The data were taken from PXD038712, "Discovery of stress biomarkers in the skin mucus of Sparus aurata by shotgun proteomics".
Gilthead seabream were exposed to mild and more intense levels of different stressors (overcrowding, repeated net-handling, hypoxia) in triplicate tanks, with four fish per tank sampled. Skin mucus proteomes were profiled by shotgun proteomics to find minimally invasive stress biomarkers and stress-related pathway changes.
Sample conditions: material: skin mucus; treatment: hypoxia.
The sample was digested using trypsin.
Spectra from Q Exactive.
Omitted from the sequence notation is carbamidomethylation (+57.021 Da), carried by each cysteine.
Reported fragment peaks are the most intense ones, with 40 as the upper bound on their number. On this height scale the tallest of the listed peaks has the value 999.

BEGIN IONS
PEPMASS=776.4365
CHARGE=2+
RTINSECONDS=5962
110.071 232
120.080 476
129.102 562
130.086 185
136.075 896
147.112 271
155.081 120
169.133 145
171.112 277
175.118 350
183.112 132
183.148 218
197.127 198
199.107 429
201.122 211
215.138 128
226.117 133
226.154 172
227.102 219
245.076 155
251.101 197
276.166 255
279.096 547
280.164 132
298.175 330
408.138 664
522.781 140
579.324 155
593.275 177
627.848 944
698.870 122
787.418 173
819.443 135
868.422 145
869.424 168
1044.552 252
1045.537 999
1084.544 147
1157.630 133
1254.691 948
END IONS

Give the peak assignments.
- 175.118: y1 +R
- 579.324: y4 +QIY
- 787.418: y6 +AH
- 1044.552: y9 +GSL
- 522.781: y9++
- 1157.630: y10 +L
- 1254.691: y11 +P
- 627.848: y11++
- 199.107: b2 +TP
- 298.175: b3 +V
- 280.164: b3-H2O
- 171.112: a2
- 169.133: int PV-CO
- 183.112: int SL-H2O
- 197.127: int PV
- 201.122: int SL
- 110.071: imm H
- 136.075: imm Y

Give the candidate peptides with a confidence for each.
TPVPLGSLAHQIYR, probability 0.99

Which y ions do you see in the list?
y1, y4, y6, y9, y10 and y11.

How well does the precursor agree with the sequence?
The m/z should be 776.4357 in theory, so the error is +1.0 ppm.

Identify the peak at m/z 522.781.
m/z 522.781 is due to y9++, that is, the last 9 residues (GSLAHQIYR), charge 2+.

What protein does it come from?
3-hydroxyisobutyrate dehydrogenase (HIBADH, A0A671UV77), residues 291 to 304.